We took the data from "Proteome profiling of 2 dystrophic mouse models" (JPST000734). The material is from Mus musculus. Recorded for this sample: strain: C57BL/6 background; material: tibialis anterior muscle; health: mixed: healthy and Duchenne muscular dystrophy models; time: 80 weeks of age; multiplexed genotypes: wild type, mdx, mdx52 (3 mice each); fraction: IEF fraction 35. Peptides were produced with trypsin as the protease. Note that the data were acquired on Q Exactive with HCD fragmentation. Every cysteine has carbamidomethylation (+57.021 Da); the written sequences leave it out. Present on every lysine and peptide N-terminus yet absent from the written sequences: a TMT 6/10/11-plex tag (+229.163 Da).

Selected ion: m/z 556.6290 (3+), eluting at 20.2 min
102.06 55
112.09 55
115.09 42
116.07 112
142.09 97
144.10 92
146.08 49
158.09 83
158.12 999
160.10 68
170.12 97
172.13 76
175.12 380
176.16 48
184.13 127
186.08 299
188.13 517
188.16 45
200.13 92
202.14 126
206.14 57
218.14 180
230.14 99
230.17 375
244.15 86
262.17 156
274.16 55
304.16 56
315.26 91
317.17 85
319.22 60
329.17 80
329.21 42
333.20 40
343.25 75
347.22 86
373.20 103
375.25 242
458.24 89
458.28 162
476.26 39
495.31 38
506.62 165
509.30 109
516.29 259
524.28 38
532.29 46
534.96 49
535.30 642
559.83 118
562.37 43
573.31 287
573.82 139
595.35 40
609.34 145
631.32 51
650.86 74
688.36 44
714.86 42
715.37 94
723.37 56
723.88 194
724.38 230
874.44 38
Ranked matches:
1. IDDSKEAM[Oxidation]ER	0.99
PTMs: oxidation on M8; Formula: C63[13C]8H120N16[15N]2O25S; Mass error: +3.0 ppm; Explained intensity: 32%; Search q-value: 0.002; From protein: Transformer-2 protein homolog alpha (Tra2a, Q6PFR5); Location: 168-177; Species: Mus musculus; Neutral mass: 1666.865 Da
Assignments: 175.12 y1 +R, 304.16 y2 +E, 343.25 b1 +I, 458.28 b2 +D, 573.31 b3 +D, 509.30 b5^2 +SK, 573.82 b6^2 +E, 609.34 b7^2 +A, 158.09 y1-NH3, 458.24 y4-CH4SO, 315.26 a1, 535.30 precursor-CH4SO^3, 102.06 imm E, 112.09 imm R-NH3, 230.17 tag ion